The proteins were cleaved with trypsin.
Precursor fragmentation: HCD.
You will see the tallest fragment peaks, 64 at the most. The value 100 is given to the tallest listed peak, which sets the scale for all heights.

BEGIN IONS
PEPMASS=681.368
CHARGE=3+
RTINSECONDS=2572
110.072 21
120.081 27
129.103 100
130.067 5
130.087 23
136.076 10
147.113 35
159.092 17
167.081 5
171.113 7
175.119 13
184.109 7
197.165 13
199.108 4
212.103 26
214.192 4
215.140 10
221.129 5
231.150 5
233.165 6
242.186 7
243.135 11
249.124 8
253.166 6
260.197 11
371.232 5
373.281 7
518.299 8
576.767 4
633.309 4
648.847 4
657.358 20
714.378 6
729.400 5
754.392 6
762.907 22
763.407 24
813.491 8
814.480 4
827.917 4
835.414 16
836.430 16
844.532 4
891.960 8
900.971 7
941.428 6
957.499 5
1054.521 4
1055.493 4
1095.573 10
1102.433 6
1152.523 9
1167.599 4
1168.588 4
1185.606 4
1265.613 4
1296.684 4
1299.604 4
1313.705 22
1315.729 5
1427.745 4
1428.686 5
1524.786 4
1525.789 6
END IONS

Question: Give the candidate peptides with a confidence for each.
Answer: KIEFPNPNEESRLDILK
Match confidence: 0.99

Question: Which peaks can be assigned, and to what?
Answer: 129.103 is y1-H2O, 147.113 is y1, 120.081 is imm F, 212.103 is int PN, 763.407 is y13++ isotope, 130.087 is y1-NH3, 1313.705 is y11, 762.907 is y13++, 657.358 is y11++, 836.430 is y14++, 835.414 is b14++, 260.197 is y2, 243.135 is int IE, 215.140 is int IE-CO, 891.960 is b15++, 518.299 is b4, 184.109 is int PN-CO, 242.186 is b2, 900.971 is y15++, 373.281 is y3, 754.392 is y13-NH3++, 1525.789 is y13 isotope, 714.378 is y12++, 371.232 is b3, 957.499 is y16++, 729.400 is b6, 1524.786 is y13, 844.532 is y7, 214.192 is a2, 1427.745 is y12, 827.917 is y14-NH3++, 1296.684 is y11-NH3, 648.847 is y11-NH3++